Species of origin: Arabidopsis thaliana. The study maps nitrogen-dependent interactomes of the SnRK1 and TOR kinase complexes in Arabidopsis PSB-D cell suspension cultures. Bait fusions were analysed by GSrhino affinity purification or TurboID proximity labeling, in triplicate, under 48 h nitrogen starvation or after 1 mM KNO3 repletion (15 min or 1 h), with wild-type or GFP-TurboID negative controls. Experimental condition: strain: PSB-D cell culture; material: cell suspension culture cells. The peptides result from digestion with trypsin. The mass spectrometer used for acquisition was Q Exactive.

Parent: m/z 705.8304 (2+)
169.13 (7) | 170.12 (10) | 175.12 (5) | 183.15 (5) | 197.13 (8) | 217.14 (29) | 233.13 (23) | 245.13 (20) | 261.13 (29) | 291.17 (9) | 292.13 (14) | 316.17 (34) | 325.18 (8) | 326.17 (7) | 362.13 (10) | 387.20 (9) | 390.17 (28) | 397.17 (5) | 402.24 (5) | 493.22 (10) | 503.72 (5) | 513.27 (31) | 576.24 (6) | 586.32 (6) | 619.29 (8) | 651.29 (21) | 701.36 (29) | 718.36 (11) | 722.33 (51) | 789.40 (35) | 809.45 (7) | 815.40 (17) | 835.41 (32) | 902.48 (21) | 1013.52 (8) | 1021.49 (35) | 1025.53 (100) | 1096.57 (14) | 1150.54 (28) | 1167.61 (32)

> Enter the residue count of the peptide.
It contains 13 residues.

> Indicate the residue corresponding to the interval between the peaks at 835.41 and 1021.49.
Gap 186.08: tryptophan (W), residue mass 186.08.

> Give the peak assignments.
291.17  y3 +GSK
493.22  y5 +SD
651.29  y7 +SA
722.33  y8 +A
835.41  y9 +L
1021.49  y10 +W
1150.54  y11 +E
261.13  b2 +M[+15.9949]L
390.17  b3 +E
197.13  b2-CH4SO
326.17  b3-CH4SO
233.13  a2

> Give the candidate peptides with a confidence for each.
1. M[+15.9949]LEWLASASDGSK 0.99

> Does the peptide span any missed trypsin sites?
No.

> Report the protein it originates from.
Probable alpha,alpha-trehalose-phosphate synthase [UDP-forming] 11 (TPS11, Q9ZV48), residues 827 to 839; it is shared, with other genes numbering 3.